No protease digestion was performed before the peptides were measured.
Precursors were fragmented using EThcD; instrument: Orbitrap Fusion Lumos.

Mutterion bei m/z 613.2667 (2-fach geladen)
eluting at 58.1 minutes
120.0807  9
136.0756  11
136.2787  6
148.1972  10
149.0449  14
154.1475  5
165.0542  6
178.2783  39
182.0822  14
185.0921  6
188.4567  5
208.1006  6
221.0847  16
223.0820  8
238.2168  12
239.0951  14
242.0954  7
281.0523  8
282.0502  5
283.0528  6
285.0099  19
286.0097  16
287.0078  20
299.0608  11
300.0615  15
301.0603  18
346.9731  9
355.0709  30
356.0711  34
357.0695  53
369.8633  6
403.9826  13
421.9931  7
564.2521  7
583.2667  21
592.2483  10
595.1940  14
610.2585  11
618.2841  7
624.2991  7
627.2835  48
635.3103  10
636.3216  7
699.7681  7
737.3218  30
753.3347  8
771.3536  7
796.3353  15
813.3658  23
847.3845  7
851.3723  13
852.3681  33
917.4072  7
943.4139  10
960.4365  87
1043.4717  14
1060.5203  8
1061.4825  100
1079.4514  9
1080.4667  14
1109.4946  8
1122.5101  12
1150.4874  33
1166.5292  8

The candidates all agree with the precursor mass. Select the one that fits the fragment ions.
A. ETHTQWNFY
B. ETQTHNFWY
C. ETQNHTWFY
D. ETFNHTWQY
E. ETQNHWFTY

E, peptide ETQNHWFTY. Series b, y, c and z, matched ions: 3 for A, 4 for B, 8 for C, 3 for D and 12 for E.

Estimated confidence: 0.99
Peak annotations: 1061.48 is c8 | 960.44 is c7 | 627.28 is c5 | 852.37 is z6+H | 737.32 is z5 | 813.37 is c6 | 796.34 is b6 | 1080.47 is z8 | 182.08 is y1 | 851.37 is z6 | 610.26 is b5 | 136.08 is immonium Y | 943.41 is b7 | 592.25 is b5-H2O | 120.08 is immonium F | 1079.45 is y8-NH3 | 753.33 is y5